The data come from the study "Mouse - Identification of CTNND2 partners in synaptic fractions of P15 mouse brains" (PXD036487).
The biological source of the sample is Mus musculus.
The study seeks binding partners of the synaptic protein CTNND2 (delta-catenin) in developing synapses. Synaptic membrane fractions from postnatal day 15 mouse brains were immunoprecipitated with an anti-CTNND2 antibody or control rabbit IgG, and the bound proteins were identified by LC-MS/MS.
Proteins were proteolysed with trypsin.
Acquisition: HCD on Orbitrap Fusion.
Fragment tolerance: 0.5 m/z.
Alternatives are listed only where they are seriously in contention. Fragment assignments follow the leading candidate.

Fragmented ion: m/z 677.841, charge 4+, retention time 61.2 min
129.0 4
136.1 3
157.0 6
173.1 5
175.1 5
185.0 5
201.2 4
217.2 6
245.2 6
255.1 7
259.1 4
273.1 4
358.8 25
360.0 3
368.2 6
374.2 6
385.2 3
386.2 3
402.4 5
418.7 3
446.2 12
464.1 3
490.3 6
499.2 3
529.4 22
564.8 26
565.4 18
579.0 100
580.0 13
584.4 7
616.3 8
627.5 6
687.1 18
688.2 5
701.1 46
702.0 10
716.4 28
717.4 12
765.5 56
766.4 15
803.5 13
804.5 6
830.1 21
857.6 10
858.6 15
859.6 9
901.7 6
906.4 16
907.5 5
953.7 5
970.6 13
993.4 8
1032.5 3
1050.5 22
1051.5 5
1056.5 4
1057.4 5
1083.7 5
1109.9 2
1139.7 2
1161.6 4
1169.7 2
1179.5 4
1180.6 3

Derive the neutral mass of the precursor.
Take the m/z, subtract 1.00728, multiply what remains by 4, and you get 2707.335 Da.

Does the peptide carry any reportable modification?
None to report.

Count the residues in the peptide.
The peptide is 25 residues long.

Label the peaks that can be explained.
  175.1 y1 +R
  490.3 y4 +TLT
  716.4 y6 +PE
  358.8 y6++
  803.5 y7 +S
  402.4 y7++
  906.4 y8 +C
  993.4 y9 +S
  1050.5 y10 +G
  1179.5 y11 +E
  529.4 b10++
  579.0 b11++ +V
  627.5 b12++ +P
  701.1 b13++ +F
  765.5 b14++ +E
  830.1 b15++ +E
  858.6 b16++ +G
  953.7 b18++ +SC
  259.1 y2-NH3
  1032.5 y10-H2O
  1161.6 y11-H2O
  1139.7 b11-NH3
  129.0 a1
  136.1 imm. Y
  717.4 y6 M+1
  804.5 y7 M+1
  907.5 y8 M+1
  1051.5 y10 M+1
  1180.6 y11 M+1

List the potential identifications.
RRLSYPLGGGVPFEEGSCSPETLTR
Chance of being right: 0.99
Other possibilities: none found